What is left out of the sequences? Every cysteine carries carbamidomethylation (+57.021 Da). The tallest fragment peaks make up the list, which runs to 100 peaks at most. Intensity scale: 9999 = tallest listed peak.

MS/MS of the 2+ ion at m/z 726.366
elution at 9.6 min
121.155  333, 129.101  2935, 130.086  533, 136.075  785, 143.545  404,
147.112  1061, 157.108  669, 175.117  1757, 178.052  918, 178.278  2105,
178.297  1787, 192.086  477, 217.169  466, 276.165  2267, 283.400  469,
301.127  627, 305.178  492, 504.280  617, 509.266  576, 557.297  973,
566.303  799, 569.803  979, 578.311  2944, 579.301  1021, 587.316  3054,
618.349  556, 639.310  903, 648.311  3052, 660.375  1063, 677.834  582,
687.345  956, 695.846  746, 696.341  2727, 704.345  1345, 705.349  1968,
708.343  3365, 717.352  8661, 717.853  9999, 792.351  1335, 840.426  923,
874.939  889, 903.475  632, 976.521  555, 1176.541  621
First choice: YDERIDRVETR (98%)
Calculated monoisotopic mass: 1450.7165 Da
Explained intensity: 50%
Backbone bonds with an ion: 5 of 10
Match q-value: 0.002
Species: Mus musculus
What each peak is:
mz,ion
175.117,y1
276.165,y2
504.280,y4
660.375,y5
587.316,y9²⁺
792.351,b6
1176.541,b9
639.310,b10²⁺
157.108,y1-H2O
578.311,y9-H2O²⁺
717.352,precursor-H2O²⁺
717.853,precursor-NH3²⁺
136.075,immonium Y

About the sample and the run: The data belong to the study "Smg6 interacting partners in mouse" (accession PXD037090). This sample is of Mus musculus origin. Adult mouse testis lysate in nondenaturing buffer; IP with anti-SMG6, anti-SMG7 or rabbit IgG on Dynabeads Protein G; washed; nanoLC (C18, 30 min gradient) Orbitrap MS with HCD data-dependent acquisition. Proteolysis was carried out with trypsin. The peptide ions were fragmented by HCD; the mass spectrometer was LTQ Orbitrap Elite.